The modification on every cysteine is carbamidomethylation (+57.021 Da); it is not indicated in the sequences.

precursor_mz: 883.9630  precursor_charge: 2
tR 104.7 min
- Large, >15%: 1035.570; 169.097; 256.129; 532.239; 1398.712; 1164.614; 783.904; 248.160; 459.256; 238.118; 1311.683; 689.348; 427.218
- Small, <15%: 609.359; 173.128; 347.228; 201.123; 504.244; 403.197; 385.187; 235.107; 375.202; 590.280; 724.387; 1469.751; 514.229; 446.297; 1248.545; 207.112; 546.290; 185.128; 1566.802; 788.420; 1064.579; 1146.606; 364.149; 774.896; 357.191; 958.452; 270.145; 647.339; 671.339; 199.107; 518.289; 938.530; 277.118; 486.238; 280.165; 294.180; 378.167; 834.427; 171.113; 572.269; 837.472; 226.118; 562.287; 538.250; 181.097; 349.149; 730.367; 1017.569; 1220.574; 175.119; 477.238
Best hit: VTPASFEPTIDYVVTK, 99%
Elemental formula: C82H127N17O26; Theoretical neutral mass: 1765.9138 Da; Matched intensity: 77%; Species: Ruegeria pomeroyi; Order not fixed by the main ion series: P8-T9, T15-K16
Annotated peaks:
internal PA: 169.10
internal TP-CO: 171.11
a2: 173.13
internal TP-H2O: 181.10
internal TP: 199.11
b2: 201.12
internal SF-CO: 207.11
internal SF: 235.11
internal PAS-H2O: 238.12
y2: 248.16
internal PAS: 256.13
internal TPA: 270.15
internal FE: 277.12
b3-H2O: 280.17
y3: 347.23
internal SFE: 364.15
internal DYV: 378.17
internal PASF: 403.20
internal PTID: 427.22
y4: 446.30
y9 2+: 518.29
internal PASFE: 532.24
internal PTIDY: 590.28
y5: 609.36
y11-H2O 2+: 647.34
internal PTIDYV: 689.35
y6: 724.39
y14-H2O 2+: 774.90
y14 2+: 783.90
y15 2+: 834.43
y7: 837.47
y9-H2O: 1017.57
y9: 1035.57
y10-H2O: 1146.61
y10: 1164.61
y11: 1311.68
y12: 1398.71
y13: 1469.75
y14: 1566.80

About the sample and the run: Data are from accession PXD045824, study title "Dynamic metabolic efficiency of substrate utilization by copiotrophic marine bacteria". The study covers Alteromonas macleodii and Ruegeria pomeroyi DSS-3. Conditions of this sample: strain: DSS-3; material: cells; medium: acetate. Digestion protease: trypsin. Data acquired on Orbitrap Fusion.